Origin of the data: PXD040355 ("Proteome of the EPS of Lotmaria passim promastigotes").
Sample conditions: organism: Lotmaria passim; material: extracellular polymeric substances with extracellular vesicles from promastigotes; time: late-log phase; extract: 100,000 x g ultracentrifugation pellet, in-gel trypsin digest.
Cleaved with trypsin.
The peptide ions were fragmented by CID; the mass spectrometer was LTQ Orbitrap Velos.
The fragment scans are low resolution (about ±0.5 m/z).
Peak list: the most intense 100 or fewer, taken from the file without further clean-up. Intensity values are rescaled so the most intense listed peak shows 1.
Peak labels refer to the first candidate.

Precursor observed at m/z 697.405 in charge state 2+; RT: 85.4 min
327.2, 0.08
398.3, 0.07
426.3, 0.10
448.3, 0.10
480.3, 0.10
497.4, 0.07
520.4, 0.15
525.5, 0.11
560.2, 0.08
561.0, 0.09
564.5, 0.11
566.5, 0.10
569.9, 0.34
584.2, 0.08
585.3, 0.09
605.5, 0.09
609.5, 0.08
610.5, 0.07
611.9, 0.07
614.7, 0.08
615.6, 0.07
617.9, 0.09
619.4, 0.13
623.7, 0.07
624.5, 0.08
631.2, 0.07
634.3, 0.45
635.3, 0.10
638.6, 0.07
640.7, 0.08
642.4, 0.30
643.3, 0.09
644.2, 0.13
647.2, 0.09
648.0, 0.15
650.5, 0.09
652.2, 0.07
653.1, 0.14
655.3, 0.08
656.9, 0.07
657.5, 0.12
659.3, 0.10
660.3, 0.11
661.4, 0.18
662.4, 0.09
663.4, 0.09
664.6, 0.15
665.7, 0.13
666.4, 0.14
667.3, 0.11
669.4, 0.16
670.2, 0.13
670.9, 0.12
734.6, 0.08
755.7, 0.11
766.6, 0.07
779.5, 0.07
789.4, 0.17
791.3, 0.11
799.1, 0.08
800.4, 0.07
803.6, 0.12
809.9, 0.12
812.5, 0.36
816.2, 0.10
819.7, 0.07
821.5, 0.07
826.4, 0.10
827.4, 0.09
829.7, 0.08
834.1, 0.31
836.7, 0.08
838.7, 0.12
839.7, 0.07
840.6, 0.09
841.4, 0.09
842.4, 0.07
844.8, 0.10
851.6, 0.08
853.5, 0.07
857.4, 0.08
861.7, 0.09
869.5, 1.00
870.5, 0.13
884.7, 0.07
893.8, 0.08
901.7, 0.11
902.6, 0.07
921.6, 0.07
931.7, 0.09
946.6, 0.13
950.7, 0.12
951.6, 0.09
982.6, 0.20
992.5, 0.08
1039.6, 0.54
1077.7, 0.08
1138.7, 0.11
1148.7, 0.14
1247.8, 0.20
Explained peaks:
mz,ion
869.5,y(9)
1039.6,y(11)
812.5,y(8)
569.9,y(12)++
642.4,y(6)
982.6,y(10)
1247.8,b(14)
520.4,y(11)++
648.0,y(14)++
1148.7,b(13)
870.5,y(9) M+1
619.4,y(13)++
946.6,b(11)
1138.7,y(12)
525.5,b(6)
564.5,b(7)-H2O
448.3,y(4)
585.3,y(5)
643.3,y(6) M+1
1077.7,b(12)
734.6,b(9)-H2O
327.2,a(4)
497.4,a(6)
Best candidate: VGVVGLGGLGHMAVK
Confidence: 0.99
Elemental formula: C62H108N18O16S; Theoretical neutral mass: 1392.7911 Da; Measured neutral mass: 1392.795 Da; Stretches of unproven order: G8-L9